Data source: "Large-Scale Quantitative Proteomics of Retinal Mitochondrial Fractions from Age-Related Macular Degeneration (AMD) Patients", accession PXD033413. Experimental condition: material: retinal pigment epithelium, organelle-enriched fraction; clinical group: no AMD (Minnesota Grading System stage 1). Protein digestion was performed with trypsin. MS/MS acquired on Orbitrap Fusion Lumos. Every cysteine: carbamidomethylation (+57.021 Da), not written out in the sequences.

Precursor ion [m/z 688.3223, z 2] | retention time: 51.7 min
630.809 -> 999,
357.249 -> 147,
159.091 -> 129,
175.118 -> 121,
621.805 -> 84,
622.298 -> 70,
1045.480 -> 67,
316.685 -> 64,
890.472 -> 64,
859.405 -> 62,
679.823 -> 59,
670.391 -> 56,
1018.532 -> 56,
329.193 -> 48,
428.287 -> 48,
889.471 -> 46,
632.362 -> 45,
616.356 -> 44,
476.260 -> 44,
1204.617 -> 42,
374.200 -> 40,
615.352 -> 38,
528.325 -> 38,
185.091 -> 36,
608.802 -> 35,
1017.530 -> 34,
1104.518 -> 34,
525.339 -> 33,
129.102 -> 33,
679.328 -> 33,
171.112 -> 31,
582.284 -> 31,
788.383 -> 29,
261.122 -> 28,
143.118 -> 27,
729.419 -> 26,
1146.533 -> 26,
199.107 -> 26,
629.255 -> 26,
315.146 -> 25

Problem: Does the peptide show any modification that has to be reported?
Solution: Negative.

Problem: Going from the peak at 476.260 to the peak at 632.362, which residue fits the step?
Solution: A residue mass of 156.101, that of arginine (R), matches the observed gap of 156.102.

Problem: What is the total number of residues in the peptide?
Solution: 11 residues long.

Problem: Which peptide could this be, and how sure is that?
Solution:
1. DPTWEDRFPGR - 99%

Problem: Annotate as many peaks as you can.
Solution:
m/z 630.809: y10 2+
m/z 159.091: immonium W
m/z 175.118: y1
m/z 621.805: y10-H2O 2+
m/z 622.298: y10-NH3 2+
m/z 1045.480: y8-NH3
m/z 316.685: y5 2+
m/z 859.405: y7-NH3
m/z 329.193: y3
m/z 632.362: y5
m/z 476.260: y4
m/z 374.200: y6 2+
m/z 185.091: a2
m/z 171.112: internal PT-CO
m/z 582.284: y9 2+
m/z 1146.533: y9-NH3
m/z 199.107: internal PT
m/z 629.255: b5

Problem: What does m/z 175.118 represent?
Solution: The peak at m/z 175.118 comes from y1, that is, the last residue (R), charge 1+.

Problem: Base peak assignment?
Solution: The peak at m/z 630.809 is the ion y10 2+, which here means the last 10 residues (PTWEDRFPGR), charge 2+.